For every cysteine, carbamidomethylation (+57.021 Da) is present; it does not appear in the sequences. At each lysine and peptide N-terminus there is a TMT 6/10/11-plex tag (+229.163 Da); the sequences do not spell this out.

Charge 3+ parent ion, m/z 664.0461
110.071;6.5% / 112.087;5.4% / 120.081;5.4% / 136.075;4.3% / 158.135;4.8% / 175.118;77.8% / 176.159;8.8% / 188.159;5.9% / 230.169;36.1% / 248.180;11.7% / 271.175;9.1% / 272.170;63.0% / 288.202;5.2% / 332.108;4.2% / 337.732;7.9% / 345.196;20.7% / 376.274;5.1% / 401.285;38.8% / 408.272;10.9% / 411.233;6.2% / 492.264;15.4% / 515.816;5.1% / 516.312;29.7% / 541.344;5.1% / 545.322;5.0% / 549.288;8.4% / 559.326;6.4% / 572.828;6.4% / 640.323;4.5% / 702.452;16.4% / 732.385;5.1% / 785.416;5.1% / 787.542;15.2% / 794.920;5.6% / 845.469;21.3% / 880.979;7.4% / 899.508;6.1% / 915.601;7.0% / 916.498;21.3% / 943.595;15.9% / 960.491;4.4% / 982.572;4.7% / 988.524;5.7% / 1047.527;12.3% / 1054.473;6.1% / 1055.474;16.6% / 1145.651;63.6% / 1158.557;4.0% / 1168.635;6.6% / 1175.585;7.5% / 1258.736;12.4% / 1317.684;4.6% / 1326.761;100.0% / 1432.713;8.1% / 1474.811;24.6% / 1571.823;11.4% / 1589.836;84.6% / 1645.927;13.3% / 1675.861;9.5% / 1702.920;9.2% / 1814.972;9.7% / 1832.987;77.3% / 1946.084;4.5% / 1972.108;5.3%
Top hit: DKIQSDLTDDIIR, probability 0.99
PTMs: only the fixed ones
Chemical formula: C80[13C]8H150N20[15N]2O29
Calculated mass: 1989.1148 Da
Intensity explained: 55%
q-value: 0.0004
Species: Nematostella vectensis
Measured neutral mass: 1989.116 Da
Peak assignments:
112.087 imm R-NH3
175.118 y1
230.169 whole tag
271.175 y2-NH3
288.202 y2
332.108 internal-TDD
345.196 b1
401.285 y3
408.272 b3++
515.816 b5++
516.312 y4
702.452 b2
732.385 y6
787.542 a3
845.469 y7
899.508 b12-H2O++
915.601 a4
943.595 b4
960.491 y8
1047.527 y9
1145.651 b6
1158.557 y10-NH3
1175.585 y10
1258.736 b7
1474.811 b9
1571.823 b10-H2O
1589.836 b10
1645.927 y12
1702.920 b11

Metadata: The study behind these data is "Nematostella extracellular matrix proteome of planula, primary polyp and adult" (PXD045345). The sample was prepared from Nematostella vectensis. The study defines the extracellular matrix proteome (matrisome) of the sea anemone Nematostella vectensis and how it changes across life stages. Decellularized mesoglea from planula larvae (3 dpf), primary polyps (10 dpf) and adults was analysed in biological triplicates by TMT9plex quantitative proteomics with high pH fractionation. Recorded for this sample: material: decellularized mesoglea (extracellular matrix). The sample was digested using trypsin. Spectra were acquired on Q Exactive.